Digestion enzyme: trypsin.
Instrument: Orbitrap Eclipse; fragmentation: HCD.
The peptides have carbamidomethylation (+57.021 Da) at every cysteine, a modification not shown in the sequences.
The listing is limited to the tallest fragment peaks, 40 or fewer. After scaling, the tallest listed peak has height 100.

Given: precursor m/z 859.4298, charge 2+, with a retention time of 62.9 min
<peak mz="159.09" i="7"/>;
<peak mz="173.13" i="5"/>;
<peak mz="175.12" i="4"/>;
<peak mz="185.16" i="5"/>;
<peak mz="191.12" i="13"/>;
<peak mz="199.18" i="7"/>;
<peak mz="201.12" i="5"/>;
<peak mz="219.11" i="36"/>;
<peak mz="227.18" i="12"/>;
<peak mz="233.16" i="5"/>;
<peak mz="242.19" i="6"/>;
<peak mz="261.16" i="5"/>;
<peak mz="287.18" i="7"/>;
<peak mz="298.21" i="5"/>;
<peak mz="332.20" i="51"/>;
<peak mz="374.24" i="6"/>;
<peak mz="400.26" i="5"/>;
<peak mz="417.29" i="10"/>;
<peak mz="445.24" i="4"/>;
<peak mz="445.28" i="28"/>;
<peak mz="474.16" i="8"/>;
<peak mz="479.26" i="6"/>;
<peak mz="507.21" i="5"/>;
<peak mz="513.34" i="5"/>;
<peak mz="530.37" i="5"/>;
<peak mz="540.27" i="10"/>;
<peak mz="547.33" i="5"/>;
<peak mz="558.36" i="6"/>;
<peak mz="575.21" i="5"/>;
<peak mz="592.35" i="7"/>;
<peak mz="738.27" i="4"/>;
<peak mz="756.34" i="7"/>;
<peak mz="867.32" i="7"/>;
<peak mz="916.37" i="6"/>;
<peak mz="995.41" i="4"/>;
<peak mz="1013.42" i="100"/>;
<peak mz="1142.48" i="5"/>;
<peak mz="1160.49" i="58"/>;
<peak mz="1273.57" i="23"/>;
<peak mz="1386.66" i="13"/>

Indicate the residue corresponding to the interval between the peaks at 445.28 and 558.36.
Measured gap 113.08 versus residue mass 113.08: a match to leucine or isoleucine (L/I).

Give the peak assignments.
mz,ion
540.27,y4+
756.34,y6+ +SE
916.37,y7+ +C
1013.42,y8+ +P
507.21,y8++
1160.49,y9+ +F
1273.57,y10+ +L
1386.66,y11+ +L
219.11,b2+ +AF
332.20,b3+ +I
445.28,b4+ +L
558.36,b5+ +L
995.41,y8-H2O+
1142.48,y9-H2O+
191.12,a2+
417.29,a4+
530.37,a5+
199.18,internal-IL-CO
227.18,internal-IL
233.16,internal-FI-CO
261.16,internal-FI
374.24,internal-FIL
474.16,internal-PCSE
575.21,internal-PCSET
738.27,internal-PCSETY

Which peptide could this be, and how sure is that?
AFILLFPCSETYEK [99%]

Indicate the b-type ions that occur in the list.
b2, b3, b4 and b5.

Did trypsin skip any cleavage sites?
The peptide contains none.

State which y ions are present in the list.
y4, y6, y7, y8, y9, y10 and y11.

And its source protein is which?
Ubiquitin carboxyl-terminal hydrolase (Uch, P35122), residues 49 to 62.